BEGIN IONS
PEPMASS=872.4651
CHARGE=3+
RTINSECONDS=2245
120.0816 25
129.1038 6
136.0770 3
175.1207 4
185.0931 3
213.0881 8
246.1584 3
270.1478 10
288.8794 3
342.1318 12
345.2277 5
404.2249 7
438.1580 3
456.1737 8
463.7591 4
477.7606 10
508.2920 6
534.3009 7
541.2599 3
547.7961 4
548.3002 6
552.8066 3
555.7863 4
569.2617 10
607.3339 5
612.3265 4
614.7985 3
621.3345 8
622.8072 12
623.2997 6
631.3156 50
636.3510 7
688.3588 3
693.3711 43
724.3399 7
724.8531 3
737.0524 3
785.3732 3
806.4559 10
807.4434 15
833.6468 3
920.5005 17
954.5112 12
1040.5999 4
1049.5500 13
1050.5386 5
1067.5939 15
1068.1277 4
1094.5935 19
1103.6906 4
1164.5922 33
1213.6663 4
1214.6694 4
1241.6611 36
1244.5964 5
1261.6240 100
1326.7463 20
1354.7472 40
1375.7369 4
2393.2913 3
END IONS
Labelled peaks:
Imm-F: 120.0816
Imm-Y: 136.0770
y1: 175.1207
internal-PD-28: 185.0931
internal-PD: 213.0881
y2: 246.1584
b3-18: 270.1478
internal-PED: 342.1318
y3: 345.2277
internal-PDEN: 456.1737
y4: 508.2920
b10^2+: 547.7961
internal-PDENL: 569.2617
b11-18^2+: 612.3265
b11^2+: 621.3345
y11-17^2+: 622.8072
y11^2+: 631.3156
y5: 636.3510
y6: 693.3711
y7: 806.4559
y8: 920.5005
y9: 1049.5500
b10: 1094.5935
a11: 1213.6663
a11 13C: 1214.6694
b11: 1241.6611
y11-17: 1244.5964
y11: 1261.6240
a12: 1326.7463
b12: 1354.7472
Possible peptides: {"SSLPEDRPVLFIPDENLGQYVAR": "fairly confident"}
Theoretical neutral mass: 2614.3391 Da
Error: +13.1 ppm
Intensity explained: 73%
Bonds covered: 12 of 22
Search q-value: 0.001
Protein match: Quinolinate synthase (nadA, A0A1M6DZT5)
Residues: 141-163
Neutral mass: 2614.373 Da
Order not shown by the fragments: S1-L10, P13-D14

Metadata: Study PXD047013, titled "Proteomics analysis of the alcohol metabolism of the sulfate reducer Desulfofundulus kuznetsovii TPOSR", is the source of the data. Origin (species): Desulfofundulus sp. TPOSR. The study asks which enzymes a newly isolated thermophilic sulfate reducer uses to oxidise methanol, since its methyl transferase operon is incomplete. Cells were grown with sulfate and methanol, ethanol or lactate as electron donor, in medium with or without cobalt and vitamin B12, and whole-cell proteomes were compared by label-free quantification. Proteolytic enzyme: trypsin. Instrument: Orbitrap Exploris 480, HCD.